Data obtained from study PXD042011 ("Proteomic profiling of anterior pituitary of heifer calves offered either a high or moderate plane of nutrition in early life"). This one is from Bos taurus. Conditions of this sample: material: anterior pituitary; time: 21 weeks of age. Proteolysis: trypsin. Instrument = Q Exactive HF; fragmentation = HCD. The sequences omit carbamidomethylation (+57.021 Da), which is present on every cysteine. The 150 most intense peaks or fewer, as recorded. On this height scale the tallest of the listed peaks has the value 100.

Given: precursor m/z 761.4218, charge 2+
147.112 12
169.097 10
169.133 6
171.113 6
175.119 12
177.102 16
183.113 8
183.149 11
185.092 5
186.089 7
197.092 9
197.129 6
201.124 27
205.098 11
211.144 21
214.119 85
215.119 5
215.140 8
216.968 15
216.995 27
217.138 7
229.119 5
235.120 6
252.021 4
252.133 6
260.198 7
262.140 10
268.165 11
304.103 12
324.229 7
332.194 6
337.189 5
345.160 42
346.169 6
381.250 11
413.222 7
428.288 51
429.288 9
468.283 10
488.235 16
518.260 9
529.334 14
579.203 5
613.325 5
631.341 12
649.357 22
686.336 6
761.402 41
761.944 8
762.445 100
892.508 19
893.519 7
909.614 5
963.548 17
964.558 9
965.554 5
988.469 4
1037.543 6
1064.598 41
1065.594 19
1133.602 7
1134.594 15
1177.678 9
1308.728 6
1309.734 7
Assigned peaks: 147.112 y(1); 260.198 y(2); 428.288 y(4); 529.334 y(5); 892.508 y(8); 963.548 y(9); 1064.598 y(10); 1177.678 y(11); 1308.728 y(12); 214.119 b(2); 345.160 b(3); 197.092 b(2)-NH3; 169.097 PA internal; 197.129 IT-H2O internal; 215.140 IT internal; 215.119 b(2) isotope; 429.288 y(4) isotope; 893.519 y(8) isotope; 964.558 y(9) isotope; 965.554 y(9) 2nd isotope; 1065.594 y(10) isotope; 1309.734 y(12) isotope
Proposed peptide: VNMITASYITPALK
Confidence: 0.99
PTMs: none; Chemical formula: C69H116N16O20S; Backbone bonds with an ion: 9 of 13; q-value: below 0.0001; Protein match: Alpha-aminoadipic semialdehyde synthase, mitochondrial (AASS, A8E657); Protein's organism: Bos taurus; Precursor neutral mass: 1520.829 Da; Order taken from the database: V1-N2, S7-I9, P11-A12